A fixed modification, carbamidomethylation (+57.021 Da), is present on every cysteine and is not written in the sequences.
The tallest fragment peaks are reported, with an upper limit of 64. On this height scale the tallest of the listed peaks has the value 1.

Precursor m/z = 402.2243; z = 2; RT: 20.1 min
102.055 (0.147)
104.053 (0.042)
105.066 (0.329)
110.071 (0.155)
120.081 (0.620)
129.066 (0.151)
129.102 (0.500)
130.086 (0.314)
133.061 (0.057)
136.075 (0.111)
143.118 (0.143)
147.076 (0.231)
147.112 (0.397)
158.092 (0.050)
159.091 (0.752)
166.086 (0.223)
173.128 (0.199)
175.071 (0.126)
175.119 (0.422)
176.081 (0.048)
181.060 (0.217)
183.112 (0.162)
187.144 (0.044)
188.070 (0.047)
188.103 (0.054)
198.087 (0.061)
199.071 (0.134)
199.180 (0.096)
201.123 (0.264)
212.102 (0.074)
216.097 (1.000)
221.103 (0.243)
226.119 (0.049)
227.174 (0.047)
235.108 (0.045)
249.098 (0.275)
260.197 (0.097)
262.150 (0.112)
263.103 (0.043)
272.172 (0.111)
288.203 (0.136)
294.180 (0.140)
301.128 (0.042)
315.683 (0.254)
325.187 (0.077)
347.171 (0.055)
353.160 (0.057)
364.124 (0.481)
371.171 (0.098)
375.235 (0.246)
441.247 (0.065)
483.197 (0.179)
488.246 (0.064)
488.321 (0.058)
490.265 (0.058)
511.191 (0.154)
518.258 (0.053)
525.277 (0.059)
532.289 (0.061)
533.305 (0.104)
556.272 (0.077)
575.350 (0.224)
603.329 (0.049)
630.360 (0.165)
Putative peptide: NNSLSLR
Reliability: strong
Chemical formula: C32H58N12O12; Calculated mass: 802.4297 Da; Mass error: +5.4 ppm; Explained intensity: 10%; Cleavages seen: 5 of 6; Measured neutral mass: 802.434 Da; Order taken from the database: none
Fragment matches: 158.09 is y1-NH3, 175.12 is y1, 288.20 is y2, 375.24 is y3, 488.32 is y4, 575.35 is y5

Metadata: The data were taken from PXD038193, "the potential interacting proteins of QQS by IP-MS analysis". Organism(s): Arabidopsis thaliana. Sample conditions: material: anthers; time: flower stage 12-15; genotype: QQS overexpression (35S:QQS-GFP); extract: anti-GFP immunoprecipitation. Proteins were proteolysed with trypsin. Mass spectrometer LTQ, fragmentation HCD.